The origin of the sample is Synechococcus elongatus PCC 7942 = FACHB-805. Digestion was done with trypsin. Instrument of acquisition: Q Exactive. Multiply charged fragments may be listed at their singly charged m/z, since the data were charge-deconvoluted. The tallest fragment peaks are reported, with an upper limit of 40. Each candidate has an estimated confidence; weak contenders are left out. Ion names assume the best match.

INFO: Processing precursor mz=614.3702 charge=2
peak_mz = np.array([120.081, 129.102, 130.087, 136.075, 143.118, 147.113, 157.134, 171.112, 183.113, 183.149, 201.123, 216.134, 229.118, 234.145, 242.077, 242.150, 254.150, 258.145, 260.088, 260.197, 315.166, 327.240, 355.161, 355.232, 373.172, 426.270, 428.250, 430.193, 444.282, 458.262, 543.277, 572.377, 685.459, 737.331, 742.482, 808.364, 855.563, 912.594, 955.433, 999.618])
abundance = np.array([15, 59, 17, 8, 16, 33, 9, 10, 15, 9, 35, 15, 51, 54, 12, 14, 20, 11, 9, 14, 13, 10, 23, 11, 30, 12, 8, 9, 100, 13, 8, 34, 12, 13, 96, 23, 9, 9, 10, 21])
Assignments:
129.102,y1-H2O
130.087,y1-NH3
143.118,internal GI-CO
147.113,y1
171.112,internal GI
201.123,a2
216.134,y2-H2O
229.118,b2
234.145,y2
242.077,internal DSG-H2O
258.145,internal SGI
260.088,internal DSG
315.166,internal SGIG
355.161,b4-H2O
373.172,b4
426.270,y4-H2O
444.282,y4
543.277,b6
572.377,y5
685.459,y6
742.482,y7
855.563,y8
912.594,y9
999.618,y10
Call: LDSGIGIKPISK
Match confidence: firm, 99%
Other possibilities: n/a
Chemical formula: C55H98N14O17; Precursor mass error: +2.0 ppm; Bond coverage: 9 of 11; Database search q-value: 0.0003; Order not shown by the fragments: L1-D2, P9-I10